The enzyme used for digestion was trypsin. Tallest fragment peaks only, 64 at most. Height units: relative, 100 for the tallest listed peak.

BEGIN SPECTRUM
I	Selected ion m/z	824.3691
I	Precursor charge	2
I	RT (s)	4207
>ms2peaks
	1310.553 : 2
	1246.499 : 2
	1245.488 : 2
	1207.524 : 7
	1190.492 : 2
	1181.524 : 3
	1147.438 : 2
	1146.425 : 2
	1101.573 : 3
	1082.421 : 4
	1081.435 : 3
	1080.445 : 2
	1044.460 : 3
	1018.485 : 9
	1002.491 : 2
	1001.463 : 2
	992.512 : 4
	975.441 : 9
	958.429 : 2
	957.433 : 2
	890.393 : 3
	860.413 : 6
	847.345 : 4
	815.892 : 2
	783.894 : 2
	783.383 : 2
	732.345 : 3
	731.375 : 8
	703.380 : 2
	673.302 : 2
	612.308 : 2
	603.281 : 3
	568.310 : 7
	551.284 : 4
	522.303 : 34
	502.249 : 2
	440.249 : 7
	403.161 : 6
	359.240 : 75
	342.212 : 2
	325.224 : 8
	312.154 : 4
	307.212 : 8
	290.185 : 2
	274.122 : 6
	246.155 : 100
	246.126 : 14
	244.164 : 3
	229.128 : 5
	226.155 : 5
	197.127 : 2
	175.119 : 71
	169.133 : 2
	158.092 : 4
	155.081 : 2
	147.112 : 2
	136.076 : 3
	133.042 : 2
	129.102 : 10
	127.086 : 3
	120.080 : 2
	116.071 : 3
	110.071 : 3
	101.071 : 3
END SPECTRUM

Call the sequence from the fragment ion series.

A neutral mass of 1646.724 Da follows from the precursor at m/z 824.3691 with charge 2+.

y ions in order from the C-terminus, measured from water plus a proton (19.018):
y1 175.119: +156.101 = R
y2 246.155: +71.036 = A
y3 359.240: +113.085 = L/I
y4 522.303: +163.063 = Y
y5 673.302: +150.999 = C(+47.98)
Step from the final y ion to the whole peptide (MH+): 974.43 = an unresolved gap

b series from the N-terminal end, starting value H+ (1.007):
b2 226.155: +225.148 = perhaps K + P (order unknown)
b3 325.224: +99.069 = V
b4 440.249: +115.025 = D
b5 568.310: +128.061 = Q
b6 731.375: +163.065 = Y
b7 860.413: +129.038 = E
b8 975.441: +115.028 = D

Partial sequence: [gap 225.148]VDQYEDC[Trioxidation]YLAR. Each L may be isoleucine.

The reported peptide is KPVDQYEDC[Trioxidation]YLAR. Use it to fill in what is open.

225.148 = KP (calculated 225.148)
The peptide's calculated mass is 1646.725 Da.

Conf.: 90%
Fragment annotation:
  246.16 y2
  359.24 y3
  175.12 y1
  522.30 y4
  975.44 b8
  325.22 b3
  307.21 b3-H2O
  731.38 b6
  440.25 b4
  568.31 b5
  860.41 b7
  226.16 b2
  229.13 y2-NH3
  551.28 b5-NH3
  312.15 internal PVD
  158.09 y1-NH3
  136.08 Y immonium
  101.07 Q immonium
  603.28 internal PVDQY
  703.38 a6
  958.43 b8-H2O 13C
  169.13 internal PV-CO
  673.30 y5
  957.43 b8-H2O
  197.13 internal PV
  342.21 y3-NH3